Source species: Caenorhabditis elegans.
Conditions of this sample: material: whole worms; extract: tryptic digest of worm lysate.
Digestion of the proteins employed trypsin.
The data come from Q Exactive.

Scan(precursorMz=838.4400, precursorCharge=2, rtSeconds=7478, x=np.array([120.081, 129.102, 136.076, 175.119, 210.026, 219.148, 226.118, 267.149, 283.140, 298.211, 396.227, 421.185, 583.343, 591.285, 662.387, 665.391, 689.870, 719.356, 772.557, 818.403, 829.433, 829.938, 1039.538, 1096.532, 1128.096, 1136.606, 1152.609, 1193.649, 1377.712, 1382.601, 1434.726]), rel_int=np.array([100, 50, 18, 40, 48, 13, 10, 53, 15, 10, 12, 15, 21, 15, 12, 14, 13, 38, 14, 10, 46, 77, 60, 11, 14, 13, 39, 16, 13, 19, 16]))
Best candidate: QLGPQLNEMYIITR
Chance of being right: 90%
PTMs: none | Monoisotopic mass: 1674.8763 Da | Matched intensity: 41% | Bond coverage: 7 of 13 | From protein: Nematode Specific Peptide family (nsph-3.2, Q17633) | Protein positions: 151-164 | Protein's organism: Caenorhabditis elegans | Measured neutral mass: 1674.865 Da
Peak annotations: 829.938 = precursor-NH3++, 1039.538 = y8, 829.433 = precursor-H2O++, 175.119 = y1, 1152.609 = y9, 136.076 = immonium Y, 1434.726 = y12, 283.140 = int(GPQ), 665.391 = y5, 1377.712 = y11, 396.227 = b4